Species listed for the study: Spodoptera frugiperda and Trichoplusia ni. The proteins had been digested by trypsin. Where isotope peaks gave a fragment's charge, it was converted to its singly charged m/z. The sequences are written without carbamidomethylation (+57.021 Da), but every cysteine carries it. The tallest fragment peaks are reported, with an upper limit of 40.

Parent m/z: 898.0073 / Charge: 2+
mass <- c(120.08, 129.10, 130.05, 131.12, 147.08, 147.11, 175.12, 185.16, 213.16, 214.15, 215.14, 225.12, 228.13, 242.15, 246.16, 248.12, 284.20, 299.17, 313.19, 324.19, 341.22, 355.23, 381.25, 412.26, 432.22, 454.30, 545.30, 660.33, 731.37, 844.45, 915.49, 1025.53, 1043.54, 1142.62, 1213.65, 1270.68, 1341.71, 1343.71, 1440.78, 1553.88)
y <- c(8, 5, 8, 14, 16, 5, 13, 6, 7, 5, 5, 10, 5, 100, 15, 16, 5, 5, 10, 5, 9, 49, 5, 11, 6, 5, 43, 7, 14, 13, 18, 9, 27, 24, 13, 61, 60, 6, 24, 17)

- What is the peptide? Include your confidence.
  LQLVAGAVQALADLGEAR
ID confidence: firm

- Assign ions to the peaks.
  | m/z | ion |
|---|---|
| 175.12 | y1 |
| 185.16 | int. LV-CO |
| 213.16 | int. LV |
| 214.15 | a2 |
| 225.12 | b2-NH3 |
| 228.13 | int. VQ |
| 242.15 | b2 |
| 246.16 | y2 |
| 284.20 | int. LVA |
| 299.17 | int. AVQ |
| 313.19 | int. QAL |
| 341.22 | int. QLV |
| 355.23 | b3 |
| 412.26 | int. QLVA |
| 432.22 | y4 |
| 454.30 | b4 |
| 545.30 | y5 |
| 660.33 | y6 |
| 731.37 | y7 |
| 844.45 | y8 |
| 915.49 | y9 |
| 1043.54 | y10 |
| 1142.62 | y11 |
| 1213.65 | y12 |
| 1270.68 | y13 |
| 1341.71 | y14 |
| 1440.78 | y15 |
| 1553.88 | y16 |

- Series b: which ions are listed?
  b2, b3 and b4.

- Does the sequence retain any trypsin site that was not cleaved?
  None present.